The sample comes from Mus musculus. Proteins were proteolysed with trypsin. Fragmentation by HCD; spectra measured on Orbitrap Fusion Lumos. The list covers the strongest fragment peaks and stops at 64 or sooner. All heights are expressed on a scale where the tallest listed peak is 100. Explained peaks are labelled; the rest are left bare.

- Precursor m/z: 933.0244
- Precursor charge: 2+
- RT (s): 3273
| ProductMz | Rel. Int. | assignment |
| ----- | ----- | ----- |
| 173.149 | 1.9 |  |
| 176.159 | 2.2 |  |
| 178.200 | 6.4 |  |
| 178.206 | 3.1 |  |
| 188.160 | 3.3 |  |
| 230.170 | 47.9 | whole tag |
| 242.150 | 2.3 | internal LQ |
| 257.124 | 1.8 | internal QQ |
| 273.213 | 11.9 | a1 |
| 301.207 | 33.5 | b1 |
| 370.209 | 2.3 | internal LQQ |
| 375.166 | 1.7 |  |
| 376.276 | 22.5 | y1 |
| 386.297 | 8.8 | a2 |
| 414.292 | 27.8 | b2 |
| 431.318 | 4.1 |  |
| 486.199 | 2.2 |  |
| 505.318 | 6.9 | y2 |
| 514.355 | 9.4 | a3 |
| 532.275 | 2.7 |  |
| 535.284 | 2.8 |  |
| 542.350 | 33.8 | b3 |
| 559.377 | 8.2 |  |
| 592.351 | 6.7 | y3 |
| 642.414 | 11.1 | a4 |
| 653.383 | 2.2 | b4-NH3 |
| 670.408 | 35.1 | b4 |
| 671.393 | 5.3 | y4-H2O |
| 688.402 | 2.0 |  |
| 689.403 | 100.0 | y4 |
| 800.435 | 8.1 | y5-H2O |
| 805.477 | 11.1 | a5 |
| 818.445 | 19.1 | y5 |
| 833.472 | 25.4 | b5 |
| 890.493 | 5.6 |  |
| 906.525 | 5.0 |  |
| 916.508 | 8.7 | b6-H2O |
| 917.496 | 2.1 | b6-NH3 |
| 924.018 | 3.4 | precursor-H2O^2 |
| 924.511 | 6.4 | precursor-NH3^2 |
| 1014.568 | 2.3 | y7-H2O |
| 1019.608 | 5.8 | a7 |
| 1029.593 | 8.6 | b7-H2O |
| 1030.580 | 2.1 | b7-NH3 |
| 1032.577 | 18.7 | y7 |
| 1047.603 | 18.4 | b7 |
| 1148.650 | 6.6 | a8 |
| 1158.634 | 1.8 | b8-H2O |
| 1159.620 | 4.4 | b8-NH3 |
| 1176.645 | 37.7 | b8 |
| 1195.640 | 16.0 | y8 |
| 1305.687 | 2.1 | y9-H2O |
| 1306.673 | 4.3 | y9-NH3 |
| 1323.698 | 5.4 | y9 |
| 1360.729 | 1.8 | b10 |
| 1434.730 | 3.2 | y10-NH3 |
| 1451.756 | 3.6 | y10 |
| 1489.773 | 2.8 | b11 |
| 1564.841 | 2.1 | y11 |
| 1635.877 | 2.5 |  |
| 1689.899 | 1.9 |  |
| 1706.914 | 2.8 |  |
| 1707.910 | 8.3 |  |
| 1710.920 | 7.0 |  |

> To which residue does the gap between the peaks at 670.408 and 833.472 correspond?
Delta = 163.064; match: tyrosine (Y) (residue mass 163.063).

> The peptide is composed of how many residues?
Residue count: 12.

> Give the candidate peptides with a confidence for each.
[TMT6plex]-ALQQYTLEPSEK[TMT6plex], probability 0.99

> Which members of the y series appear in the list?
y1, y2, y3, y4, y5, y7, y8, y9, y10 and y11.

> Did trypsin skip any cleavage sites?
No missed sites.

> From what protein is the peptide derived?
Coatomer subunit gamma-1 (Copg1, Q9QZE5), residues 561 to 572.